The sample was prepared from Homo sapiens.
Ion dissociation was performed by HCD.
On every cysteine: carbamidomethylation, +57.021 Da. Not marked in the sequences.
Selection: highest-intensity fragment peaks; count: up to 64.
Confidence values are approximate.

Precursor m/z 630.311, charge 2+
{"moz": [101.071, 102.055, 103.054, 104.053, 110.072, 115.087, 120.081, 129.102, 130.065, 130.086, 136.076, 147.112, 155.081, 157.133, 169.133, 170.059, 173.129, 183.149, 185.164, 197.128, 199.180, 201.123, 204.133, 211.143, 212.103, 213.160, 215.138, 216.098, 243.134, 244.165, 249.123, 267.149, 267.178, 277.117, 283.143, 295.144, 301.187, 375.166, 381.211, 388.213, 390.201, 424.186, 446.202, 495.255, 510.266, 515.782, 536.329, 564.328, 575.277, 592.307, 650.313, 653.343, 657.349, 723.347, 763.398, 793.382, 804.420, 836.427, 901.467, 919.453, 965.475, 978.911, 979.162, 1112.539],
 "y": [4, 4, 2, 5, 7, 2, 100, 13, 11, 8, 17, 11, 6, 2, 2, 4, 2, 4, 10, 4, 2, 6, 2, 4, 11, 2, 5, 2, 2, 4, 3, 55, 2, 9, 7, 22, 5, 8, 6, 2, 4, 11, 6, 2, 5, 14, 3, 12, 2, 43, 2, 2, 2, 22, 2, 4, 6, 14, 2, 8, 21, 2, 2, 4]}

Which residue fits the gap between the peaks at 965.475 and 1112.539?
Subtraction gives 147.064, which matches the residue mass of phenylalanine (F) (147.068).

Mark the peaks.
147.112 [y1 +K]; 381.211 [y3 +YA]; 495.255 [y4 +N]; 592.307 [y5 +P]; 723.347 [y6 +M]; 836.427 [y7 +I]; 965.475 [y8 +E]; 1112.539 [y9 +F]; 295.144 [b2 +FF]; 424.186 [b3 +E]; 129.102 [y1-H2O]; 130.086 [y1-NH3]; 201.123 [y2-NH3]; 575.277 [y5-NH3]; 267.149 [a2]; 212.103 [int. PN]; 215.138 [int. EI-CO]; 243.134 [int. EI]; 249.123 [int. FE-CO]; 277.117 [int. FE]; 375.166 [int. PNY]; 390.201 [int. FEI]; 446.202 [int. PNYA]; 102.055 [immonium E]; 104.053 [immonium M]; 120.081 [immonium F]; 136.076 [immonium Y]

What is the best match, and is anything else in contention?
1. FFEIMPNYAK (high)

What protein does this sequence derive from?
Propionyl-CoA carboxylase beta chain, mitochondrial (PCCB, P05166), residues 329 to 338.

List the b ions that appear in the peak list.
b2 and b3.